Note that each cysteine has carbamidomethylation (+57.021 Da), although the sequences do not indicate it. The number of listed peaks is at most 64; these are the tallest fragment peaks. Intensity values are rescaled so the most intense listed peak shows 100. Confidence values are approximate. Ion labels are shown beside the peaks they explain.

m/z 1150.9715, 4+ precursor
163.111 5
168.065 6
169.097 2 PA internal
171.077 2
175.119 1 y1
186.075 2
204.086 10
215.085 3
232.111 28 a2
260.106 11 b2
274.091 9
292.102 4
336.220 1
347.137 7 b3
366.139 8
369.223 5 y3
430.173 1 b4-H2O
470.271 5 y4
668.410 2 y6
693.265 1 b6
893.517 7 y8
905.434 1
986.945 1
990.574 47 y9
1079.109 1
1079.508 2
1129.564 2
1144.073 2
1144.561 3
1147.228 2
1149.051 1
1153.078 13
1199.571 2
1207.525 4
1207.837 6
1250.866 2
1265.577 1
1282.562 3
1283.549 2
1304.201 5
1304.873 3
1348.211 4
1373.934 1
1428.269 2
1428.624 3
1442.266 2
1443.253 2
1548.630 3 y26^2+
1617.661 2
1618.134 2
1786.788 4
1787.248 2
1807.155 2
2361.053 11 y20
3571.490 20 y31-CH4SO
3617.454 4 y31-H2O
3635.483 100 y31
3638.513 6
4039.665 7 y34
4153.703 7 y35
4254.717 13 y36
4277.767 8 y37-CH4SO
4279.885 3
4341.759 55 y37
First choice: CVSTNMCIPASFHCDEESDCPDRSDEFGCM(ox)PPQVVTPPR - fairly confident, 90%
Modifications: oxidation on M30
Theoretical neutral mass: 4599.8626 Da
Precursor error: -1.2 ppm
Share of listed intensity explained: 71%
Cleavages seen: 14 of 38
Protein: Basement membrane-specific heparan sulfate proteoglycan core protein (HSPG2, P98160)
Taxon: Homo sapiens
Neutral mass: 4599.857 Da
Order taken from the database: C1-V2, C7-I8, P9-H13, C14-D19, C20-M30, P32-Q33

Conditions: Sample: Homo sapiens. Recorded for this sample: material: kidney glomeruli (laser-microdissected, FFPE biopsy); clinical group: primary focal segmental glomerulosclerosis. Digestion of the proteins employed trypsin. Instrument for these spectra: Q Exactive.